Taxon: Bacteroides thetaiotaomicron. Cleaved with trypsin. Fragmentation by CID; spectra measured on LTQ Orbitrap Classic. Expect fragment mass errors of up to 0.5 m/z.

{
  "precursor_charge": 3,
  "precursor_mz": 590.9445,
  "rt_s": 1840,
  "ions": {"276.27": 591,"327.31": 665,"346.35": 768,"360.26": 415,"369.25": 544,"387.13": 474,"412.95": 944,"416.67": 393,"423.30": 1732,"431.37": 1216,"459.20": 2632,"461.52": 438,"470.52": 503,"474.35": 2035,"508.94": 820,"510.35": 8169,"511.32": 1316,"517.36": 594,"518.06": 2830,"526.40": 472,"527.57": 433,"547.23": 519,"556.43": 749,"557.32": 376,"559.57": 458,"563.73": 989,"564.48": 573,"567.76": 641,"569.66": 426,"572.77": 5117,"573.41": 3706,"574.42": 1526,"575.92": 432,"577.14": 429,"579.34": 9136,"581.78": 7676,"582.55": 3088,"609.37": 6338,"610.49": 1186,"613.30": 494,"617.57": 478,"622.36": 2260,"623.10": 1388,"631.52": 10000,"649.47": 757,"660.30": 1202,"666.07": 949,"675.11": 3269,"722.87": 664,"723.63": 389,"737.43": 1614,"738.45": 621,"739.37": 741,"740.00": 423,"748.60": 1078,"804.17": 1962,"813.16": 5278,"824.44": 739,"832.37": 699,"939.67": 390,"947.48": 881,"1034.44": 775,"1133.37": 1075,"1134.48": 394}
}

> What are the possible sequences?
KVVM(+15.99)GEGDDSQVSFEK (0.99)

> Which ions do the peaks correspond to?
- 276.27: y(2)+
- 423.30: y(3)+
- 510.35: y(4)+
- 609.37: y(5)+
- 737.43: y(6)+
- 369.25: y(6)++
- 824.44: y(7)+
- 412.95: y(7)++
- 470.52: y(8)++
- 556.43: y(10)++
- 649.47: y(12)++
- 722.87: y(13)++
- 327.31: b(3)+
- 474.35: b(4)+
- 660.30: b(6)+
- 832.37: b(8)+
- 416.67: b(8)++
- 947.48: b(9)+
- 1034.44: b(10)+
- 518.06: b(10)++
- 581.78: b(11)++
- 631.52: b(12)++
- 675.11: b(13)++
- 748.60: b(14)++
- 813.16: b(15)++
- 508.94: b(10)-H2O++
- 572.77: b(11)-H2O++
- 622.36: b(12)-H2O++
- 666.07: b(13)-H2O++
- 804.17: b(15)-H2O++
- 511.32: y(4)+ isotope
- 610.49: y(5)+ isotope
- 738.45: y(6)+ isotope

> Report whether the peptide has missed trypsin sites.
1 (after K1).

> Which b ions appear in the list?
b3, b4, b6, b8, b9, b10, b11, b12, b13, b14 and b15.